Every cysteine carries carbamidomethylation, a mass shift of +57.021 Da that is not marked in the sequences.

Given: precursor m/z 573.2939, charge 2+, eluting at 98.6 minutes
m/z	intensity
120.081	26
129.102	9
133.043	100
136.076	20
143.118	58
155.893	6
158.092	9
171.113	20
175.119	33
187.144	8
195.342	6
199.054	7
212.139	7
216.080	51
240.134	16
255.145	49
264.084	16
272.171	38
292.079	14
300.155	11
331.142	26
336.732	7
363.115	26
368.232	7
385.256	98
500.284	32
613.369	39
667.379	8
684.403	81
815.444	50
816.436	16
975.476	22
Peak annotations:
| m/z | ion |
|---|---|
| 175.119 | y1 +R |
| 272.171 | y2 +P |
| 385.256 | y3 +L |
| 500.284 | y4 +D |
| 613.369 | y5 +I |
| 684.403 | y6 +A |
| 815.444 | y7 +M |
| 975.476 | y8 +C |
| 171.113 | b2 +GL |
| 331.142 | b3 +C |
| 158.092 | y1-NH3 |
| 255.145 | y2-NH3 |
| 368.232 | y3-NH3 |
| 667.379 | y6-NH3 |
| 143.118 | a2 |
| 264.084 | int. CM-CO |
| 292.079 | int. CM |
| 300.155 | int. AID |
| 363.115 | int. CMA |
| 133.043 | imm(C(cam)) |
Possible peptides:
- GLCMAIDLPR - 99%
Modified residues: only the fixed ones
Molecular formula: C48H84N14O14S2
Monoisotopic mass: 1144.5733 Da
Share of listed intensity explained: 81%
Backbone bonds with an ion: 8 of 9
Protein's organism: Proteus mirabilis

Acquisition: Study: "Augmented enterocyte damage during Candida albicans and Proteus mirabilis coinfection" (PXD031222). The study covers Candida albicans and Proteus mirabilis HI4320. Sample conditions: strain: HI4320; medium: KBM cell culture medium; treatment: none (unconditioned medium); time: 5 h. Proteins were subjected to digestion with trypsin. The instrument in this experiment was Q Exactive HF.